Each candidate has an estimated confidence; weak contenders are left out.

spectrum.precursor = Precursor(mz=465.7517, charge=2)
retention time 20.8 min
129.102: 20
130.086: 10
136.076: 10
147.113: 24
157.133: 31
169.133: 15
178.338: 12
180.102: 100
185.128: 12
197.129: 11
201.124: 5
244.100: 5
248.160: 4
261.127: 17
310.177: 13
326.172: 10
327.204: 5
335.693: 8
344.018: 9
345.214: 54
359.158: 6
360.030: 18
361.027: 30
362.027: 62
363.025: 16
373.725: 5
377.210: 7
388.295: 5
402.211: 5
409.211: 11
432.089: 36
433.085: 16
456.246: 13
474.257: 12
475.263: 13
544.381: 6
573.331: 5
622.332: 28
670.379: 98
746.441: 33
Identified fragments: y1 (147.113); y2 (248.160); y3 (345.214); y4 (474.257); y5 (573.331); y6 (670.379); y6²⁺ (335.693); y7²⁺ (409.211); b2 (261.127); y1-H2O (129.102); y1-NH3 (130.086); y3-H2O (327.204); y4-H2O (456.246); y7-CH4SO²⁺ (377.210); b2-CH4SO (197.129); internal PVE (326.172)
Peptide matches:
  IM(ox)PVEPTK, 99%
Modified residues: oxidation on M2; Error: -0.4 ppm; Explained intensity: 39%; Residues whose order the peaks leave open: none

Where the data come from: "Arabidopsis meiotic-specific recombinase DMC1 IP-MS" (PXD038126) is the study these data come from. Biological source: Arabidopsis thaliana. Conditions of this sample: treatment: anti-FLAG immunoprecipitation. The sample was digested using trypsin. The instrument was Orbitrap Fusion Lumos, and the fragmentation method was HCD.